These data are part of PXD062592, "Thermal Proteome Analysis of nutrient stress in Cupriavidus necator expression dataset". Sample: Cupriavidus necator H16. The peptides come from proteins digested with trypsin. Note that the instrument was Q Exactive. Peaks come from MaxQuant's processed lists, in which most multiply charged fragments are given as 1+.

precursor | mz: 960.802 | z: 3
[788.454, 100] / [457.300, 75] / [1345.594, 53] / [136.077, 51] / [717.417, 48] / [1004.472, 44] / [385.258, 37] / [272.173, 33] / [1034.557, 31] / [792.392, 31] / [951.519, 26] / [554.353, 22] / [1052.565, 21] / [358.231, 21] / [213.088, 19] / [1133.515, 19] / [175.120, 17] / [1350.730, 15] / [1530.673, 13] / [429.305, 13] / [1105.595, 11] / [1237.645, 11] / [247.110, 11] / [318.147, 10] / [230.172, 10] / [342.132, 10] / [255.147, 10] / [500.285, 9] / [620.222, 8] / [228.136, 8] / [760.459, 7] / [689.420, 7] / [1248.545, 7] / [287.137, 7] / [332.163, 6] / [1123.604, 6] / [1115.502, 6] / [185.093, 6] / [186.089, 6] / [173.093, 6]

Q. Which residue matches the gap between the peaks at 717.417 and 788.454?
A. Difference 71.037, in line with alanine (A) (residue mass 71.037).

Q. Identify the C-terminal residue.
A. Arginine [R].

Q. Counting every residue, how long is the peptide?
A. 24 residues in total.

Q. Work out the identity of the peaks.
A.
m/z 175.120: y1 +R
m/z 272.173: y2 +P
m/z 385.258: y3 +I
m/z 500.285: y4 +D
m/z 792.392: y6 +YE
m/z 1004.472: y8 +PD
m/z 1133.515: y9 +E
m/z 1248.545: y10 +D
m/z 1345.594: y11 +P
m/z 1530.673: y13 +GQ
m/z 358.231: b2 +(tmt)-GA
m/z 457.300: b3 +V
m/z 554.353: b4 +P
m/z 717.417: b5 +Y
m/z 788.454: b6 +A
m/z 951.519: b7 +Y
m/z 1052.565: b8 +T
m/z 1123.604: b9 +A
m/z 1237.645: b10 +N
m/z 1350.730: b11 +L
m/z 255.147: y2-NH3
m/z 1115.502: y9-H2O
m/z 1034.557: b8-H2O
m/z 1105.595: b9-H2O
m/z 429.305: a3
m/z 689.420: a5
m/z 760.459: a6
m/z 173.093: int. TA
m/z 185.093: int. PD-CO
m/z 186.089: int. AN
m/z 213.088: int. PD
m/z 228.136: int. NL
m/z 287.137: int. TAN
m/z 332.163: int. PYA
m/z 342.132: int. PDE
m/z 620.222: int. PDYED
m/z 136.077: imm(Y)
m/z 230.172: tag ion

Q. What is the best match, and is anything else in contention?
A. (tmt)-GAVPYAYTANLGQPDEPDYEDIPR
ID confidence: 99%
Other contenders: -

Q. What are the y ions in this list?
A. y1, y2, y3, y4, y6, y8, y9, y10, y11 and y13.

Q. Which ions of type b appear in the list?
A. b2, b3, b4, b5, b6, b7, b8, b9, b10 and b11.